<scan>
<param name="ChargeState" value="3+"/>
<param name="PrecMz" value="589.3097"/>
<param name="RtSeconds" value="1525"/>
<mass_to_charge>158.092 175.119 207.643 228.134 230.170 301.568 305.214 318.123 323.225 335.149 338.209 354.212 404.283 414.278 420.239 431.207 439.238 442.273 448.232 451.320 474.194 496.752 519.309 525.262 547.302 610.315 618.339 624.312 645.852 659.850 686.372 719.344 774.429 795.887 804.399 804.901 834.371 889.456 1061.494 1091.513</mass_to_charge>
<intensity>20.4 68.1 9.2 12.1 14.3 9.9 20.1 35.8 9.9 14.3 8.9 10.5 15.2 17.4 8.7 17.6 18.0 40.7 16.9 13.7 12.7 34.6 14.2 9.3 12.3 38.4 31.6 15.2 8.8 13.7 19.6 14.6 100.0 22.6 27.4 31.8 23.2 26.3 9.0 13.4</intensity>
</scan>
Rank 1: (+304.21)-VDRSDDGVAVIC(+57.02)R, probability 99%
Mods: a TMTpro tag on the N-terminus and carbamidomethylation on C12 | Chemical formula: C66[13C]7H125N21[15N]2O25S | Calculated mass: 1764.9113 Da | Precursor mass error: -2.3 ppm | Matched intensity: 66% | Backbone bonds with an ion: 11 of 12 | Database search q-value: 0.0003
Interpreted peaks: 774.429 (y7), 175.119 (y1), 610.315 (b9 2+), 318.123 (y2-NH3), 496.752 (b6 2+), 618.339 (y5), 889.456 (y8), 158.092 (y1-NH3), 305.214 (intact tag), 439.238 (b5 2+), 431.207 (y3-NH3), 448.232 (y3), 624.312 (y11 2+), 404.283 (b1), 335.149 (y2), 519.309 (b2), 659.850 (b10 2+), 1091.513 (y10), 474.194 (internal-DRSD), 547.302 (y4), 228.134 (internal-GVA), 525.262 (b7 2+), 338.209 (b3 2+)

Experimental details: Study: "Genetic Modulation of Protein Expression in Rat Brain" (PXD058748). Organism(s): Rattus norvegicus. Sample details: material: whole brain. Proteins were digested with trypsin. Setup: Orbitrap Fusion, HCD.